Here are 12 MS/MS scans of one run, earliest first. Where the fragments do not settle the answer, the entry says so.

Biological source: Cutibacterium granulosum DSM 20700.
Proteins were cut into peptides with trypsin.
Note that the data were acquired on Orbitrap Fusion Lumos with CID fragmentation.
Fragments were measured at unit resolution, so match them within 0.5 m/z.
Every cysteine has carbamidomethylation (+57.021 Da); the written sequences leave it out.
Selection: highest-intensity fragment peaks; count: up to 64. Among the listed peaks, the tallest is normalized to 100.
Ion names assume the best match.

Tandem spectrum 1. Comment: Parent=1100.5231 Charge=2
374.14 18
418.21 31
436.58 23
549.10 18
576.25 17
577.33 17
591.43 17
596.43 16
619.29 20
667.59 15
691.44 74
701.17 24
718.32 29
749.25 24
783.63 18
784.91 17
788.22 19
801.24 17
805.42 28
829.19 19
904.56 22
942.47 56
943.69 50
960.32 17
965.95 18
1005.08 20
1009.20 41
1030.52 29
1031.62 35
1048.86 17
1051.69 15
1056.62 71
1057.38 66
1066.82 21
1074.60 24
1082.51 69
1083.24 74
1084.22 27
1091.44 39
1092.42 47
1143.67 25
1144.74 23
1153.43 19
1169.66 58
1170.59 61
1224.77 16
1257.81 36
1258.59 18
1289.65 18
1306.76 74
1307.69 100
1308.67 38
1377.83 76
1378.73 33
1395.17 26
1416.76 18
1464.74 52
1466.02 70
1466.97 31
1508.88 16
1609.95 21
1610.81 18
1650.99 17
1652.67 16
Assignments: y6 = 691.44; y8 = 942.47; y9 = 1056.62; y10 = 1169.66; y11 = 1306.76; y12 = 1377.83; y13 = 1464.74; y14 = 1650.99; b9 = 1030.52; b10 = 1143.67; b11 = 1257.81; b13 = 1508.88; b14 = 1609.95; y11-NH3 = 1289.65; b4-H2O = 418.21; b6-NH3 = 718.32; y7 or b7-NH3 = 805.42; prec-H2O(2+) = 1091.44; y12 iso1 = 1378.73; b14 iso1 = 1610.81
Top hit: SNYALWSAHLNHNTSEAQR selected as M+1
Est. probability: 95%
Next best: none in contention
Explained intensity: 38%; Protein's organism: Cutibacterium granulosum

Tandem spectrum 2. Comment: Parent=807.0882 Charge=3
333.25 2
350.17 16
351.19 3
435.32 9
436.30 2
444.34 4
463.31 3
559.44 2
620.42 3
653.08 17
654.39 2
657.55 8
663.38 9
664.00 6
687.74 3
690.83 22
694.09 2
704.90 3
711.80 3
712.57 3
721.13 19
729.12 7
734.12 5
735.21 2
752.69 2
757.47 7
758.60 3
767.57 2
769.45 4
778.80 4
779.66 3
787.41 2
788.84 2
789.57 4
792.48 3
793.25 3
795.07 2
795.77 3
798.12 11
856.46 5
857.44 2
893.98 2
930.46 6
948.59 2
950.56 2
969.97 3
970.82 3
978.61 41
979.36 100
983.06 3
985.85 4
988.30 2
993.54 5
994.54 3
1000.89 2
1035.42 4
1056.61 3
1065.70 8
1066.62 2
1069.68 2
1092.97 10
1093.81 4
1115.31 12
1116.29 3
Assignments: y11(3+) = 435.32; y13(2+) = 778.80; y17(2+) = 978.61; y19(2+) = 1092.97; b3 = 350.17; b7 = 734.12; b10 = 1115.31; b17-H2O(3+) or y17(3+) = 653.08; b13-H2O(2+) or b13-NH3(2+) = 721.13; b17-NH3(2+) or b17-H2O(2+) = 979.36; b3 iso1 = 351.19; b7 iso1 = 735.21; b10 iso1 = 1116.29
Top hit: YADIPSSQRPLTECLKDVVAR selected as M+1
Est. probability: 60%
Next best: none in contention

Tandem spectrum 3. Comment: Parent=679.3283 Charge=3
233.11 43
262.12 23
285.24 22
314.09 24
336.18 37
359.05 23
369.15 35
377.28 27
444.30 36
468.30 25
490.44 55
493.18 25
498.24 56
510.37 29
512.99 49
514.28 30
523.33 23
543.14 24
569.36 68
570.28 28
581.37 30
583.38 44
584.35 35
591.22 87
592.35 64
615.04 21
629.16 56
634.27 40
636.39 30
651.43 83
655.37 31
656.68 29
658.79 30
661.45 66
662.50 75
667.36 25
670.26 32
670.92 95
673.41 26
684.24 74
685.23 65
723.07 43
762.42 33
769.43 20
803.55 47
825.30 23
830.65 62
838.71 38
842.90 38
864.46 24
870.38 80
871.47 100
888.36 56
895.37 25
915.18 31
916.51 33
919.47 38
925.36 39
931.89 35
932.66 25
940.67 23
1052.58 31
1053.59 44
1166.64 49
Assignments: y3 = 369.15; y4 = 498.24; y5 = 569.36; y5(2+) = 285.24; y6 = 684.24; y7 = 870.38; y10(2+) = 634.27; y11(2+) = 662.50; y14(2+) = 830.65; y15(2+) = 888.36; b9 = 1052.58; b10(2+) = 583.38; a2 = 233.11; b11-H2O(2+) or y6-NH3 = 667.36; b7 or b13(2+) = 769.43; prec-H2O(3+) = 673.41; y5 iso1 = 570.28
Top hit: FIDHAQGPWIWDAEGHR selected as M+1
Est. probability: 98%
Next best: none in contention
Explained intensity: 29%

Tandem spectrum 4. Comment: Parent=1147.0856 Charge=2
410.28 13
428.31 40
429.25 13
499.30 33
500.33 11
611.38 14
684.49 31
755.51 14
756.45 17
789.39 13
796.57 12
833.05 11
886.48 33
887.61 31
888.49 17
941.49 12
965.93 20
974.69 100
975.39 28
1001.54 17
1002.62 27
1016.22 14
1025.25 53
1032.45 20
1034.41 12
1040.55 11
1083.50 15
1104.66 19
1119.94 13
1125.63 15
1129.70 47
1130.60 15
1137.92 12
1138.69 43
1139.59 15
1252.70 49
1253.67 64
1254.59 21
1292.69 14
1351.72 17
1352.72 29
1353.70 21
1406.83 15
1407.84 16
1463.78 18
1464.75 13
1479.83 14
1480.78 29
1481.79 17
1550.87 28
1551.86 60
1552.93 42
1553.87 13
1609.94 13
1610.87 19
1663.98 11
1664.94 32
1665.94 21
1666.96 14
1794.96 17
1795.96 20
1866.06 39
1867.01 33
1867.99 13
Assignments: y4 = 428.31; y5 = 499.30; y7 = 684.49; y8 = 755.51; y9 = 886.48; y10 = 1001.54; y12 = 1253.67; y13 = 1352.72; y14 = 1480.78; y15 = 1551.86; y16 = 1664.94; y16(2+) = 833.05; y19(2+) = 974.69; y20(2+) = 1025.25; b9 = 941.49; b10 = 1040.55; b12 = 1292.69; b13 = 1407.84; b15 = 1609.94; b17 = 1794.96; b18 = 1866.06; y4-H2O = 410.28; y14-NH3 = 1463.78; y20-H2O(2+) = 1016.22; b6-H2O = 611.38; b8-NH3 or b15-H2O(2+) = 796.57; y4 iso1 = 429.25; y5 iso1 = 500.33; y12 iso1 = 1254.59; y13 iso1 = 1353.70; y14-NH3 iso1 = 1464.75; y14 iso1 = 1481.79; y15 iso1 = 1552.93; y16 iso1 = 1665.94; b17 iso1 = 1795.96; b18 iso1 = 1867.01
Top hit: MLTPSVIAQVN(deam)HDMAGQAPSPK
Est. probability: 90%
Next best: none in contention
Explained intensity: 62%; Protein's organism: Cutibacterium granulosum

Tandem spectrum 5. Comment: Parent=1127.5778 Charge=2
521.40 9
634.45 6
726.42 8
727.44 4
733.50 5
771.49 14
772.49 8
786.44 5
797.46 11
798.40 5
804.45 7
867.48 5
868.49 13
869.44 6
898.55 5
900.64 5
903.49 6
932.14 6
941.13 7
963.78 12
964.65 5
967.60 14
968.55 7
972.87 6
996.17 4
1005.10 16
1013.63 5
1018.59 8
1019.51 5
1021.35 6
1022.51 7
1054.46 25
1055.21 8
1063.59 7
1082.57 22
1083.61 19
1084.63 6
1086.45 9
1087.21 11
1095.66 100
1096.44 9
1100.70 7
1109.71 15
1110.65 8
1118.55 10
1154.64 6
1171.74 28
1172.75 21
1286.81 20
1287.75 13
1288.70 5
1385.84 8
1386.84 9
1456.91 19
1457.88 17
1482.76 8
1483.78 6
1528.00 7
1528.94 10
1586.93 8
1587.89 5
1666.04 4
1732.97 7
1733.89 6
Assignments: y4 = 521.40; y5 = 634.45; y6 = 771.49; y7 = 900.64; y8 = 1013.63; y9 = 1100.70; y10 = 1171.74; y11 = 1286.81; y12 = 1385.84; y13 = 1456.91; y14 = 1528.00; y17(2+) = 963.78; b6 = 726.42; b7 = 797.46; b8 = 868.49; b9 = 967.60; b10 = 1082.57; b14 = 1482.76; b16 = 1732.97; y10-NH3 = 1154.64; b6 iso1 = 727.44; y6 iso1 = 772.49; b7 iso1 = 798.40; b8 iso1 = 869.44; b9 iso1 = 968.55; b10 iso1 = 1083.61; y10 iso1 = 1172.75; y11 iso1 = 1287.75; y12 iso1 = 1386.84; y13 iso1 = 1457.88; b14 iso1 = 1483.78; b16 iso1 = 1733.89
Top hit: IVDM(ox)NHAAVDASLEHLFQVK selected as M+1
Est. probability: 55%
Next best: IVDM(ox)N(deam)HAAVDASLEHLFQVK (prob. 40%)
Either deamidation, or the instrument picked a heavier isotope.

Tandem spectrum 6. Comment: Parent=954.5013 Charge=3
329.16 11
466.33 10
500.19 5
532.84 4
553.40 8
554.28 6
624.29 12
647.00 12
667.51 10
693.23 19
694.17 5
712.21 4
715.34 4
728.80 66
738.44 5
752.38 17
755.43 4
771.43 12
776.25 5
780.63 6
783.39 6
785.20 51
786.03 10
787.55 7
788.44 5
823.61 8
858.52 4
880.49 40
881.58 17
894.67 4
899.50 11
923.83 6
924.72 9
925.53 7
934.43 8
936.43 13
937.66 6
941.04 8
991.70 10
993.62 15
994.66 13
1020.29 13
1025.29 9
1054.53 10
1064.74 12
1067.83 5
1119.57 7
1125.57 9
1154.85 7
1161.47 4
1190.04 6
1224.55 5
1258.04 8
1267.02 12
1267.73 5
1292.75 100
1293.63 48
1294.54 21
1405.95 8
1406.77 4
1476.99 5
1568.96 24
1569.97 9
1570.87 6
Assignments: y3 = 329.16; y4 = 466.33; y5 = 553.40; y6 = 624.29; y7 = 752.38; y9 = 880.49; y10 = 993.62; y11 = 1064.74; y11(2+) = 532.84; y13 = 1292.75; y19(2+) = 941.04; b7 = 787.55; b8 = 924.72; b14(2+) = 728.80; b15(2+) = 785.20; b17(2+) = 899.50; b19(2+) = 991.70; b20(2+) = 1020.29; b22(2+) = 1119.57; b25(2+) = 1267.02; y13(2+) or y20(3+) = 647.00; y8 or y17-NH3(2+) = 823.61; y9 iso1 = 881.58; y13 iso1 = 1293.63
Top hit: RLIGSFLHGSMAN(deam)ALPMALGAQASHPGR
Est. probability: 85%
Next best: none in contention
Explained intensity: 62%

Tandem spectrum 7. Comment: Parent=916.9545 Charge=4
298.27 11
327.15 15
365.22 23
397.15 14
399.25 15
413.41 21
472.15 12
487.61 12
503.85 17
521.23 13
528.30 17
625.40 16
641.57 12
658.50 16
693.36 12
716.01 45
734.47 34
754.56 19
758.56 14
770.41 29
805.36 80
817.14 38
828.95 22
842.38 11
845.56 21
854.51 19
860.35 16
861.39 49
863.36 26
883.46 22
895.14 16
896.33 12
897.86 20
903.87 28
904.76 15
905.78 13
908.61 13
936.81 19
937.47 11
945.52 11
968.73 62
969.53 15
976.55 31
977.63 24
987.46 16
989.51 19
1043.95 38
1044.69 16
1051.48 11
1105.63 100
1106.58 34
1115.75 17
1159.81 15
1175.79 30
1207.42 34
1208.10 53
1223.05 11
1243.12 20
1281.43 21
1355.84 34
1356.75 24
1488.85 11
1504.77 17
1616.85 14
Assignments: y12(2+) = 658.50; y13(2+) = 716.01; y15(2+) = 817.14; y18(2+) = 968.73; b4 = 413.41; b7 = 734.47; b8 = 863.36; b9 = 976.55; b10 = 1105.63; b15 = 1616.85; b22(2+) = 1175.79; y17-H2O(2+) = 895.14; b8-H2O = 845.56; y29(3+) or b20-H2O(2+) = 1051.48; b9 iso1 = 977.63; b10 iso1 = 1106.58
Top hit: LAEVTGYEIEPADDLIESSSDN(deam)GAYITVHSAIKR
Est. probability: 85%
Next best: none in contention
Explained intensity: 35%; Protein's organism: Cutibacterium granulosum

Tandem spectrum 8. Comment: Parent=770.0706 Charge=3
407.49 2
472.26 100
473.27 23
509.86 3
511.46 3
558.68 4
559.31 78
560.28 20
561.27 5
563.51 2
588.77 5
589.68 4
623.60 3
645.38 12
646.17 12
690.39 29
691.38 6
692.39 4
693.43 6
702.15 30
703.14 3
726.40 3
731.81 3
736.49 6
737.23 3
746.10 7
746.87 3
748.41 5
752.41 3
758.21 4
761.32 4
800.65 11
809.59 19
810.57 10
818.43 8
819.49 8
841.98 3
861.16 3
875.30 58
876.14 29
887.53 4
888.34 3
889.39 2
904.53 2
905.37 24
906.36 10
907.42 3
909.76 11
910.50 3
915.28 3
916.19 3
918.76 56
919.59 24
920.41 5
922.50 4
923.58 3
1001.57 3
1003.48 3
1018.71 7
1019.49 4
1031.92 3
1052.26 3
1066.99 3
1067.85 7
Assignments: y4 = 472.26; y5 = 559.31; y6 = 690.39; y7 = 818.43; y8 = 905.37; y14(2+) = 752.41; b13(2+) = 702.15; b15(2+) = 809.59; b16(2+) = 875.30; b17(2+) = 918.76; b17-H2O(2+) = 909.76; y12(2+) or b12(2+) = 645.38; b15-H2O(2+) or y15-NH3(2+) = 800.65; y4 iso1 = 473.27; y5 iso1 = 560.28; y8 iso1 = 906.36
Top hit: VHHFLGLDVSAILSQMSPAER selected as M+1
Est. probability: 98%
Next best: none in contention
Explained intensity: 67%; Protein's organism: Cutibacterium granulosum

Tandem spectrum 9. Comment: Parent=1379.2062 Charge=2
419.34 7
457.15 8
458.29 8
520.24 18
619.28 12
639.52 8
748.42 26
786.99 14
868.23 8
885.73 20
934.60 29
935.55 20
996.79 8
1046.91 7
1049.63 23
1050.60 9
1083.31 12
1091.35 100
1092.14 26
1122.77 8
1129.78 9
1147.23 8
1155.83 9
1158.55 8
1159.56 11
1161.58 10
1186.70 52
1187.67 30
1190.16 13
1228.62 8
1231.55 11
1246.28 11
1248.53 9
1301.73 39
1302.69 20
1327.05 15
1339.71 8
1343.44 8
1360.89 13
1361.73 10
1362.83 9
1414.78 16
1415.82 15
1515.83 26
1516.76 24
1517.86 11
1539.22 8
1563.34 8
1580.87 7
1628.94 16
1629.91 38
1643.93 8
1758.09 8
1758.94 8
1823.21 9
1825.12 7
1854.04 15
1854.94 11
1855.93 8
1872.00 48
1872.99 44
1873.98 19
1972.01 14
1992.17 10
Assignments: y5 = 419.34; y6 = 520.24; y8 = 748.42; y10 = 934.60; y11 = 1049.63; y12 = 1186.70; y13 = 1301.73; y14 = 1414.78; y15 = 1515.83; y16 = 1628.94; y17 = 1758.09; y18 = 1872.00; y21(2+) = 1091.35; b8 = 885.73; y18-H2O = 1854.04; y23-H2O(2+) = 1190.16; b18-NH3 = 1992.17; y10 iso1 = 935.55; y11 iso1 = 1050.60; y12 iso1 = 1187.67; y13 iso1 = 1302.69; y14 iso1 = 1415.82; y15 iso1 = 1516.76; y17 iso1 = 1758.94; y18 iso1 = 1872.99
Top hit: FVITDPLVNELTLDHDSVEVTASGGK selected as M+1
Est. probability: 65%
Next best: FVITDPLVN(deam)ELTLDHDSVEVTASGGK (prob. 35%)
Either deamidation, or the instrument picked a heavier isotope.

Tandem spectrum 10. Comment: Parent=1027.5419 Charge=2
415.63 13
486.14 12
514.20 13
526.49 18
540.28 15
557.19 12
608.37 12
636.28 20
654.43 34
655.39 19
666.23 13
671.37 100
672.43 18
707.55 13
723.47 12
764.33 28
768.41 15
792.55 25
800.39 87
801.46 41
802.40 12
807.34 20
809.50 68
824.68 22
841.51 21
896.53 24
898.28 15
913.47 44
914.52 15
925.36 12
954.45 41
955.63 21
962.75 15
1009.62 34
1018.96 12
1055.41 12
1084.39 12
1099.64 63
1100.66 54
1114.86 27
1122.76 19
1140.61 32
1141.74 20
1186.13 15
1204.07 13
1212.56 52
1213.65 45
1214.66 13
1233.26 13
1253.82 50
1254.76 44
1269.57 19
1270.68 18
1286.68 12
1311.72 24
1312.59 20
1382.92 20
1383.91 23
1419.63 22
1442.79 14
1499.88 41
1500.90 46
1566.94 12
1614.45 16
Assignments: y7 = 671.37; y8 = 800.39; y9 = 913.47; y10 = 1099.64; y11 = 1212.56; y12 = 1311.72; y13 = 1442.79; y14 = 1499.88; b9 = 841.51; b10 = 954.45; b11 = 1140.61; b12 = 1253.82; b13 = 1382.92; b15 = 1566.94; y6-NH3 = 557.19; y9-NH3 = 896.53; b11-H2O = 1122.76; a6 = 526.49; y7 iso1 = 672.43; y8 iso1 = 801.46; y9 iso1 = 914.52; b10 iso1 = 955.63; y10 iso1 = 1100.66; b11 iso1 = 1141.74; y11 iso1 = 1213.65; b12 iso1 = 1254.76; y12 iso1 = 1312.59; y14 iso1 = 1500.90
Top hit: IAAGQLGMVLWLEPSPAGDK selected as M+1
Est. probability: 99%
Next best: none in contention
Explained intensity: 60%

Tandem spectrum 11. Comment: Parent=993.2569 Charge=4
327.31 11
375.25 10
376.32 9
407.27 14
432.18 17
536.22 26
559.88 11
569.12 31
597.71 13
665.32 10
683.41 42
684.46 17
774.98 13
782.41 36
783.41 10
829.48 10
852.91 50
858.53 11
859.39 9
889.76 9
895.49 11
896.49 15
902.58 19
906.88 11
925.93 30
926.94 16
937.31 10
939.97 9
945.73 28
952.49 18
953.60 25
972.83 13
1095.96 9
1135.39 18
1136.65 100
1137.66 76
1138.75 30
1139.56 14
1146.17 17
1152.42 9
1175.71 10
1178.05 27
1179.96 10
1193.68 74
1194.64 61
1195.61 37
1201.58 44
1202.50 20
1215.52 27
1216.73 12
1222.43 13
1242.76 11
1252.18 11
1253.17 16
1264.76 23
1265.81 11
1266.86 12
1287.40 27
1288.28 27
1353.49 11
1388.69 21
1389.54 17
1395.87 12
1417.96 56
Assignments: y3 = 407.27; y4 = 536.22; y5 = 683.41; y6 = 782.41; y7 = 895.49; y8 = 952.49; y10 = 1136.65; y10(2+) = 569.12; y11 = 1193.68; y12 = 1264.76; y13 = 1395.87; b15(2+) = 774.98; b23(2+) = 1152.42; b24(2+) = 1201.58; b27(2+) = 1353.49; b28(2+) = 1388.69; y5 iso1 = 684.46; y6 iso1 = 783.41; y10 iso1 = 1137.66; y11 iso1 = 1194.64; y12 iso1 = 1265.81
Top hit: SALGHVITQQDIGQ(deam)VISSTASHAVTAMAGPSGLVFETMR selected as M+1
Est. probability: 35%
Next best: SALGHVITQQ(deam)DIGQVISSTASHAVTAMAGPSGLVFETMR selected as M+1 (prob. 25%); SALGHVITQ(deam)QDIGQVISSTASHAVTAMAGPSGLVFETMR selected as M+1 (prob. 25%)
Protein's organism: Cutibacterium granulosum

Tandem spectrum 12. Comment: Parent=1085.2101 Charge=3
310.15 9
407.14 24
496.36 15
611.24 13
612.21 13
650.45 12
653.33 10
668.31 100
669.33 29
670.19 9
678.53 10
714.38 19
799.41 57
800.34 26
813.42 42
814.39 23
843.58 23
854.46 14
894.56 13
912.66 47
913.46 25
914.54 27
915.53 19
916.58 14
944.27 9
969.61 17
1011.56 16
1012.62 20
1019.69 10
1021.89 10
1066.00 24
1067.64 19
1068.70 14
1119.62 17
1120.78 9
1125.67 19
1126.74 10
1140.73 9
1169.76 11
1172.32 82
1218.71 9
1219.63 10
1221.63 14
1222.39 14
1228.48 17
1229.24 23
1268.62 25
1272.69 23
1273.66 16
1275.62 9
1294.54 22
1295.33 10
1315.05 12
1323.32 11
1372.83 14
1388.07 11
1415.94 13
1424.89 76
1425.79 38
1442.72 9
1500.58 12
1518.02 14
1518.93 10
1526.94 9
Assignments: y2 = 310.15; y4 = 496.36; y5 = 611.24; y6 = 668.31; y7 = 799.41; y8 = 912.66; y10 = 1125.67; y11 = 1272.69; y13 = 1442.72; b4 = 407.14; b7 = 714.38; b8 = 813.42; b24(2+) = 1228.48; y8-H2O = 894.56; b9 or y17(2+) = 914.54; y9 or b10 = 1011.56; y6 iso1 = 669.33; y7 iso1 = 800.34; b8 iso1 = 814.39; y10 iso1 = 1126.74; y11 iso1 = 1273.66
Top hit: DAGYPPLVTPSSQIVGTQAVFNVLMGN(deam)GEYK
Est. probability: 85%
Next best: none in contention
Explained intensity: 42%; Protein's organism: Cutibacterium granulosum